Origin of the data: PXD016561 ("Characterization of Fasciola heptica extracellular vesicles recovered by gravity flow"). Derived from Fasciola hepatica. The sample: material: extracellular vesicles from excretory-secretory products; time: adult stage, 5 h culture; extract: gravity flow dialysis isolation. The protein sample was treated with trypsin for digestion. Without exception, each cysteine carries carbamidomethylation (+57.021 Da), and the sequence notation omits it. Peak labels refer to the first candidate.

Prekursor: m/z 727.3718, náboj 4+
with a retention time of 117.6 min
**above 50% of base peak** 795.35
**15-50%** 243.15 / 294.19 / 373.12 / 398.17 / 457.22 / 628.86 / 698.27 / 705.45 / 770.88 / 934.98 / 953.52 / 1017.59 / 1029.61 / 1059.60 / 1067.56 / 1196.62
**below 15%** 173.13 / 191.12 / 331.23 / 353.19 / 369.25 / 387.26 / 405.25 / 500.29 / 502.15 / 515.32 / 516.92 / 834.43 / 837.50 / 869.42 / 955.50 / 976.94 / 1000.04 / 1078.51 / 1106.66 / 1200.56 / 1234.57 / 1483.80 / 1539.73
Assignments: a2 at 173.13, internal-PDC at 373.12, y6(2+) at 398.17, b9-18(2+) at 500.29, y5 at 698.27, b17-17(2+) at 934.98, b18(2+) at 1000.04, b9 at 1017.59, y9 at 1078.51, b13 at 1483.80
Best hit: SIFATIDRIPQIQTDEGLIPDCEFK, fairly high
Modified residues: only the fixed ones
Theoretical neutral mass: 2905.4532 Da
Precursor mass error: +1.7 ppm
Bonds covered: 6 of 24
Precursor neutral mass: 2905.458 Da
Residues whose order the peaks leave open: S1-I9, P10-Q13, T14-E16, G17-L18, D21-K25